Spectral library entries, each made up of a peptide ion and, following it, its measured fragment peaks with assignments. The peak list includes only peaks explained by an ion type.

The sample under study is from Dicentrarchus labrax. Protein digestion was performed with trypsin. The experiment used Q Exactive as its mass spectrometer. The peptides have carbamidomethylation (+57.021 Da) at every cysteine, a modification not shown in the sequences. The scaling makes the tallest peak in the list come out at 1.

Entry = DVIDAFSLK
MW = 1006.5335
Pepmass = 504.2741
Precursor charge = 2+
Peak;mass;I(rel);ion
1;72.082;0.251;immonium V
2;84.081;0.047;immonium K-NH3
3;86.097;0.621;immonium L/I
4;88.040;0.026;a1
5;120.081;0.093;immonium F
6;129.103;0.043;y1-H2O
7;130.086;0.037;y1-NH3
8;147.113;0.073;y1
9;173.128;0.016;internal SL-CO
10;183.113;0.013;internal SL-H2O
11;187.071;0.020;internal DA
12;187.108;1.000;a2
13;201.123;0.019;internal SL
14;215.103;0.194;b2
15;219.113;0.014;internal AF
16;229.119;0.039;internal ID
17;260.196;0.060;y2
18;288.134;0.017;internal AFS-H2O
19;300.155;0.045;internal IDA
20;306.145;0.014;internal AFS
21;334.139;0.018;internal DAF
22;347.229;0.088;y3
23;419.228;0.021;internal AFSL
24;421.170;0.033;internal DAFS
25;494.298;0.035;y4
26;565.334;0.102;y5
27;680.361;0.167;y6
28;793.444;0.122;y7
//
Confidence: 0.99

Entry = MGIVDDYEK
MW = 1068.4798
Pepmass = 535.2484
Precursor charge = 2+
Peak;mass;I(rel);ion
1;84.045;0.124;immonium E-H2O
2;84.081;0.138;immonium K-NH3
3;86.097;1.000;immonium L/I
4;102.055;0.128;immonium E
5;104.053;0.445;immonium M
6;129.102;0.188;y1-H2O
7;130.086;0.073;y1-NH3
8;136.076;0.097;immonium Y
9;143.118;0.038;internal GI-CO
10;147.113;0.107;y1
11;161.075;0.043;a2
12;171.113;0.030;internal GI
13;185.165;0.038;internal IV-CO
14;189.069;0.191;b2
15;213.160;0.026;internal IV
16;251.102;0.029;internal DY-CO
17;258.145;0.040;y2-H2O
18;276.155;0.061;y2
19;279.097;0.023;internal DY
20;293.113;0.025;internal YE
21;302.154;0.084;b3
22;330.130;0.056;internal VDD
23;439.219;0.065;y3
24;554.248;0.066;y4
25;669.273;0.110;y5
26;768.342;0.137;y6
27;938.440;0.074;y8
//
Confidence: 0.99

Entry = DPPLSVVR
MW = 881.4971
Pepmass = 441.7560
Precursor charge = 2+
Peak;mass;I(rel);ion
1;70.066;1.000;immonium P
2;72.081;0.323;immonium V
3;86.097;0.534;immonium L/I
4;88.040;0.052;a1
5;173.128;0.032;internal LS-CO
6;175.119;0.193;y1
7;183.149;0.108;internal PL-CO
8;185.092;0.714;a2
9;187.108;0.023;internal SV
10;201.123;0.026;internal LS
11;211.144;0.050;internal PL
12;213.087;0.172;b2
13;257.160;0.033;y2-NH3
14;274.187;0.031;y2
15;292.129;0.036;b3-H2O
16;298.176;0.029;internal PLS
17;310.140;0.049;b3
18;335.715;0.071;y6^2
19;373.254;0.030;y3
20;384.241;0.046;y7^2
21;460.288;0.206;y4
22;573.371;0.125;y5
23;670.424;0.582;y6
//
Confidence: 0.99